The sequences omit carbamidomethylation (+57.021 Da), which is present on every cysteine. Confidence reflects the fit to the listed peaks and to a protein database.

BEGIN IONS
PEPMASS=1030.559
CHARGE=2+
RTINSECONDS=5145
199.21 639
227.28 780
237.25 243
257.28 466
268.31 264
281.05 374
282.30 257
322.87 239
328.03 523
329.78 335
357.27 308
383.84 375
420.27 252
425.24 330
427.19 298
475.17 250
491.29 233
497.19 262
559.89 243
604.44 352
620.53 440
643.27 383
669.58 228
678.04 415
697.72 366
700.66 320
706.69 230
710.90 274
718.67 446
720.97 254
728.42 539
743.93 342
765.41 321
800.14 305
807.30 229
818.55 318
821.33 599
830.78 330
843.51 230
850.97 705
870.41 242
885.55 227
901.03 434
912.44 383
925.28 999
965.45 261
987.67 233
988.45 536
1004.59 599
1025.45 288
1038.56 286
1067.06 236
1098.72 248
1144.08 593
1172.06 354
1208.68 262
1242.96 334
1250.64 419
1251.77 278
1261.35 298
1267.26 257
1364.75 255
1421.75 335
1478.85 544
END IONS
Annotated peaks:
420.27 y4
491.29 y5 +A
604.44 y6 +L
818.55 y8 +IT
1250.64 y12
710.90 y14^2+ +GI
227.28 b2 +IL
427.19 b4 +LS
697.72 b8
199.21 a2
669.58 a8
1251.77 y12 isotope
Possible sequences:
1. ILLSGVGGITESDITLAN[+0.9840]ASK 65%

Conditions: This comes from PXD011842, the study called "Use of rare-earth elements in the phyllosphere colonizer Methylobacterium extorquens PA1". The sample is from Methylorubrum extorquens PA1. Digestion was done with trypsin. Instrument: Orbitrap Fusion, HCD. Expect fragment mass errors of up to 0.5 m/z.